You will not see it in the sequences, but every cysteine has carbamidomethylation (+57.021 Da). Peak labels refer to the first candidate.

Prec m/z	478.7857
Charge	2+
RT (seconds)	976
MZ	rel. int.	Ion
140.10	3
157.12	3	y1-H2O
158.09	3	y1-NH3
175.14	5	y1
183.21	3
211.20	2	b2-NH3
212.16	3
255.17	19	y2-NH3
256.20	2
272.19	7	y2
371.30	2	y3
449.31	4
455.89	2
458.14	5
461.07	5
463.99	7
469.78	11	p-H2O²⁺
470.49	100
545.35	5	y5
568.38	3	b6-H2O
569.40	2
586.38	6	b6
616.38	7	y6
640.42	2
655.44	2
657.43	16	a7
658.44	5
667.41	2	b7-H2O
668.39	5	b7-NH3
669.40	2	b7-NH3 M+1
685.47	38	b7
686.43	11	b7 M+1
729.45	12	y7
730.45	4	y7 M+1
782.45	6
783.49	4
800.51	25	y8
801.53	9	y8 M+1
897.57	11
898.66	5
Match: RALASSVPR
How sure: 0.99
Chemical formula: C40H73N15O12
Precursor error: +0.6 ppm
Bonds covered: 7 of 8
Precursor neutral mass: 955.557 Da

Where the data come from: The spectra come from Orbitrap Fusion ETD, and fragmentation was by CID. Fragments were measured at unit resolution, so match them within 0.5 m/z. Origin: chemical peptide synthesis.